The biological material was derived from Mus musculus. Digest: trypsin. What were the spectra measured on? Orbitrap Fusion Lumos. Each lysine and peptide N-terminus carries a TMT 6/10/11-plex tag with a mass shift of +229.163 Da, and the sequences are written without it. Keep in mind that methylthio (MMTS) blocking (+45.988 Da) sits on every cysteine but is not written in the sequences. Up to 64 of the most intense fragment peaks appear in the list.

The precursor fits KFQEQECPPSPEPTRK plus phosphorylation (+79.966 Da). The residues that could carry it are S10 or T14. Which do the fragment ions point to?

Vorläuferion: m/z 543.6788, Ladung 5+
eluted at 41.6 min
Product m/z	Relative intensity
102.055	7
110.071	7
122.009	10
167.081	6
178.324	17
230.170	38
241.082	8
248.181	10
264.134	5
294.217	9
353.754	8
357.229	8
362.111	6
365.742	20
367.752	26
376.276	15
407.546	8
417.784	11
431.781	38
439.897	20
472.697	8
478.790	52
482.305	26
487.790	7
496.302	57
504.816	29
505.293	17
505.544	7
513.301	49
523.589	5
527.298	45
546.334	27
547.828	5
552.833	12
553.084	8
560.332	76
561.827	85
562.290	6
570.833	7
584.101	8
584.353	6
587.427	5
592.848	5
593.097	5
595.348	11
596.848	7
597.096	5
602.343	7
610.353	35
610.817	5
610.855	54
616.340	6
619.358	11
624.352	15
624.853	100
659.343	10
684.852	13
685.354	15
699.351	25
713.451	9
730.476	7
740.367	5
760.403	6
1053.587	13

S10, not T14, is consistent with y4++ at 365.742, y6++ at 478.790 and y4 at 730.476. The modified site is S10, giving KFQEQECPPS[Phospho]PEPTRK.

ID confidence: 99%
Ion assignments: {"y1": 376.276, "y4": 730.476, "y4++": 365.742, "y6++": 478.790, "y7++": 562.290, "y8++": 610.817, "y8+++": 407.546, "y9++": 659.343, "y9+++": 439.897, "b1": 587.427, "b1++": 294.217, "b2++": 367.752, "b3++": 431.781, "b4++": 496.302, "b5++": 560.332, "b6++": 624.853, "b7++": 699.351, "y4-NH3": 713.451, "y4-NH3++": 357.229, "y7-H3PO4++": 513.301, "y8-H3PO4++": 561.827, "y9-H3PO4++": 610.353, "y10-H3PO4++": 684.852, "b4-NH3++": 487.790, "b6-NH3++": 616.340, "int(PPS[Phospho])": 362.111, "E immonium": 102.055, "tag ion": 230.170, "y10-H3PO4++ isotope": 685.354}